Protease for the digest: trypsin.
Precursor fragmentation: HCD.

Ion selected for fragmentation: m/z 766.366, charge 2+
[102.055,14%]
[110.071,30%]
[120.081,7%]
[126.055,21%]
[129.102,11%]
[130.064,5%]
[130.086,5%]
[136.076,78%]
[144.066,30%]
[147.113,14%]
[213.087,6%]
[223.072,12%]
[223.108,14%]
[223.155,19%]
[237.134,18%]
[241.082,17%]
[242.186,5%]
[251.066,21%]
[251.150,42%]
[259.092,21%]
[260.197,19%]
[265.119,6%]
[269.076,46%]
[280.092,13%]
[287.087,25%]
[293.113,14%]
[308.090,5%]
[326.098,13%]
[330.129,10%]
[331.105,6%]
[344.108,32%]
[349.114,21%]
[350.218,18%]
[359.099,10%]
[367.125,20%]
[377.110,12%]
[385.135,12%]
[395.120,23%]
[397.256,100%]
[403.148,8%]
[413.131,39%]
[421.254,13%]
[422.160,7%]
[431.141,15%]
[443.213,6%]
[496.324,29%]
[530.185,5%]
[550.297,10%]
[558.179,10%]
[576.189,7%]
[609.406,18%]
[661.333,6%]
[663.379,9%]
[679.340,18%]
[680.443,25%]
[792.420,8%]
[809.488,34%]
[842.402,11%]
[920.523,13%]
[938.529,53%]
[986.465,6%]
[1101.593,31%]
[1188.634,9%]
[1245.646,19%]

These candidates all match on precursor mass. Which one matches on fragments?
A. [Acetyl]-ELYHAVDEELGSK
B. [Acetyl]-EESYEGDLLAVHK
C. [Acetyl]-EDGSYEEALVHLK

Candidate C.

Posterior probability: 0.99
Fragment annotation: {"397.256": "y3", "136.076": "imm(Y)", "938.529": "y8", "269.076": "b2-H2O", "251.150": "internal-HL", "413.131": "b4-H2O", "809.488": "y7", "344.108": "b3", "1101.593": "y9", "144.066": "a1", "110.071": "imm(H)", "496.324": "y4", "680.443": "y6", "287.087": "b2", "259.092": "a2", "1245.646": "y11", "260.197": "y2", "223.155": "internal-HL-CO", "350.218": "internal-LVH", "609.406": "y5", "237.134": "internal-VH", "431.141": "b4", "293.113": "internal-YE", "102.055": "imm(E)", "147.113": "y1", "421.254": "internal-ALVH", "326.098": "b3-H2O", "920.523": "y8-H2O", "129.102": "y1-H2O", "330.129": "internal-EEA", "1188.634": "y10", "403.148": "a4", "576.189": "b5-H2O", "265.119": "internal-YE-CO", "443.213": "internal-EEAL", "130.086": "y1-NH3", "242.186": "y2-H2O"}